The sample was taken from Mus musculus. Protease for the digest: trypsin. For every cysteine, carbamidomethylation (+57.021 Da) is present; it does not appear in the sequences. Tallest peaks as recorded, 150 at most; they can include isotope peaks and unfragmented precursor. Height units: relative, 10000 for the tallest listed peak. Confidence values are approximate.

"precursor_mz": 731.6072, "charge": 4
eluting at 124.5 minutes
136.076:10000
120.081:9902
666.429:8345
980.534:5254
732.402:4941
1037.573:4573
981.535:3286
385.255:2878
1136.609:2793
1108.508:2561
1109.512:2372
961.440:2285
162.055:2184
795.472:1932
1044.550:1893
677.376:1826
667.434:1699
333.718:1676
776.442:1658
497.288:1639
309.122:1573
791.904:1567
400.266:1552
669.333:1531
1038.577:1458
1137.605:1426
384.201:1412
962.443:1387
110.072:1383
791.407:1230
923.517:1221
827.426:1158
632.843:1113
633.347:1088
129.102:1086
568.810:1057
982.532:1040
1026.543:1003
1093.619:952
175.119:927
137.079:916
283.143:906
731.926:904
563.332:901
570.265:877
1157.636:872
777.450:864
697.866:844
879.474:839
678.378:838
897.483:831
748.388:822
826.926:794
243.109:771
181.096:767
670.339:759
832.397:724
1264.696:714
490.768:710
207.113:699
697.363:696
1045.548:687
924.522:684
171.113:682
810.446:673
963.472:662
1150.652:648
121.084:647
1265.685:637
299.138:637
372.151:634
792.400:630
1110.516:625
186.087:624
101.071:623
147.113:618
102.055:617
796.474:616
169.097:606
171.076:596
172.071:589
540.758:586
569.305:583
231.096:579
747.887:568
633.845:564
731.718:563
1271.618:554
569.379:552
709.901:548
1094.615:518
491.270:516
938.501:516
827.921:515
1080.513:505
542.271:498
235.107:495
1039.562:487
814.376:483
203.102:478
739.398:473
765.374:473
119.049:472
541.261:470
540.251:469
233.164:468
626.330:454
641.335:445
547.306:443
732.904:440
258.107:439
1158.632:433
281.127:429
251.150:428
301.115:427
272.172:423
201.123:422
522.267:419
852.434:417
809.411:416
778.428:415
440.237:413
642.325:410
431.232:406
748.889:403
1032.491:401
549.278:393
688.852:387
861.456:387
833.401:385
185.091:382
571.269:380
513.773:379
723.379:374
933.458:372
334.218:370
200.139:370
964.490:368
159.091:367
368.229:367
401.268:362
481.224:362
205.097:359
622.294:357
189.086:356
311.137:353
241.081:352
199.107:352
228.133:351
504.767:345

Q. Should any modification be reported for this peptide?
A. Negative.

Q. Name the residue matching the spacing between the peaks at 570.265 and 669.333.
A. The gap equals 99.068 and corresponds to valine (V), which has a residue mass of 99.068.

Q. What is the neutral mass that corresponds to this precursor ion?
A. First m/z − 1.00728, then × 4: 2922.400 Da.

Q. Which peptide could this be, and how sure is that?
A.
  FGDIHVYEFYASTEGNIGFVNYPRK: 0.99

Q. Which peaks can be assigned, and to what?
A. Imm-Y at 136.076; Imm-F at 120.081; y8 at 980.534; y8 iso1 at 981.535; b9 at 1108.508; b9 iso1 at 1109.512; b8 at 961.440; y5 at 677.376; y6 at 776.442; y14 2+ iso1 at 791.904; y3 at 400.266; b6 at 669.333; b8 iso1 at 962.443; Imm-H at 110.072; y14 2+ at 791.407; y7 at 923.517; y15 2+ iso1 at 827.426; y11 2+ at 632.843; y11 2+ iso1 at 633.347; y1-H2O at 129.102; y8 iso2 at 982.532; y9 at 1093.619; Imm-Y iso1 at 137.079; internal FY-CO at 283.143; y4 at 563.332; b5 at 570.265; y6 iso1 at 777.450; y12 2+ iso1 at 697.866; y5 iso1 at 678.378; y13 2+ iso1 at 748.388; y15 2+ at 826.926; b6 iso1 at 670.339; b7 at 832.397; y11 at 1264.696; y8 2+ at 490.768; internal YA-CO at 207.113; y12 2+ at 697.363; y7 iso1 at 924.522; internal IG at 171.113; Imm-F iso1 at 121.084; y14 2+ iso2 at 792.400; b9 iso2 at 1110.516; y1 at 147.113; Imm-E at 102.055; internal ST-H2O at 171.076; internal GN at 172.071; internal TE at 231.096; y13 2+ at 747.887; y11 2+ iso2 at 633.845; y9 iso1 at 1094.615; y8 2+ iso1 at 491.270; y15 2+ iso2 at 827.921; a9 at 1080.513; a5 at 542.271; internal YA at 235.107; b7-H2O at 814.376; internal TE-CO at 203.102; a6 at 641.335; y9 2+ at 547.306; internal IH at 251.150; internal EGN at 301.115; y13 2+ iso2 at 748.889; y12-NH3 2+ at 688.852; b7 iso1 at 833.401; b5 iso1 at 571.269; internal NI-CO at 200.139; y3 iso1 at 401.268; b8 2+ at 481.224; b2 at 205.097; internal ST at 189.086; internal FY at 311.137; internal NI at 228.133
Probable co-eluting peptide: VFHLPTTTFIGGQEPALPLR (3+, m/z 732.07): y1 at 175.119; b3 at 384.201; y3 at 385.255; b4 at 497.288; y5 at 569.379; y6 at 666.429; y7 at 795.472; b8 at 897.483; y10 at 1037.573; b9 at 1044.550; y11 at 1150.652; b10 at 1157.636